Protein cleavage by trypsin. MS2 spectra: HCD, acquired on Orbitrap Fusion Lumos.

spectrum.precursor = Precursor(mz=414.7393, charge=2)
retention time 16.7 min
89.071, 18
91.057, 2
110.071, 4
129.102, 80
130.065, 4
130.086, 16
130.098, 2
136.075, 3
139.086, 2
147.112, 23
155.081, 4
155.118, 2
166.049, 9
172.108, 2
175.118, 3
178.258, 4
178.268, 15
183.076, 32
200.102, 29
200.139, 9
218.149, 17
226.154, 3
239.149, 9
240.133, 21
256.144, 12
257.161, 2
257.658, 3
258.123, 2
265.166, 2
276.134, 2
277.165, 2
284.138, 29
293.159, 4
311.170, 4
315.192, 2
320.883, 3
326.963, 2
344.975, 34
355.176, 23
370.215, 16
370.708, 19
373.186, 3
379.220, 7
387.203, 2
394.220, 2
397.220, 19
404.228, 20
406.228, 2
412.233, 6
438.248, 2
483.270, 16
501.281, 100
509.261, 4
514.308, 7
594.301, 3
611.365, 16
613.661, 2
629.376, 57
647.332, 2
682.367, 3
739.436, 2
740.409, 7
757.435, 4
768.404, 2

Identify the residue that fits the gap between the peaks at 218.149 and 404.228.
The observed gap, 186.079, agrees with the residue mass of tryptophan (W), 186.079.

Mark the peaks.
y(4) at 501.281; y(1)-H2O at 129.102; y(5) at 629.376; b(2)-NH3 at 183.076; b(2) at 200.102; int. PW at 284.138; y(1) at 147.112; int. PWA at 355.176; y(3) at 404.228; y(6)-NH3 2+ at 370.708; y(2) at 218.149; y(1)-NH3 at 130.086; y(4)-H2O at 483.270; int. PW-CO at 256.144; y(2)-H2O at 200.139; y(6) 2+ at 379.220; y(6)-NH3 at 740.409; int. KPW at 412.233; y(6) at 757.435; b(3)-NH3 at 311.170; b(6) at 682.367; b(5)-NH3 at 594.301; int. KP at 226.154; parent-NH3 2+ at 406.228; int. WA at 258.123; int. QK at 257.161; a(2) at 172.108; y(5) 2+ at 315.192; y(3)-NH3 at 387.203

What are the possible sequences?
{"AQKPWAK": "99%"}

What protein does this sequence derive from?
Protein kinase C and casein kinase substrate in neurons 2 (PACSIN2, A0A096NKG3, Papio anubis), residues 141 to 147; it is shared, with other genes numbering 1.

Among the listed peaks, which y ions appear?
y1, y2, y3, y4, y5 and y6.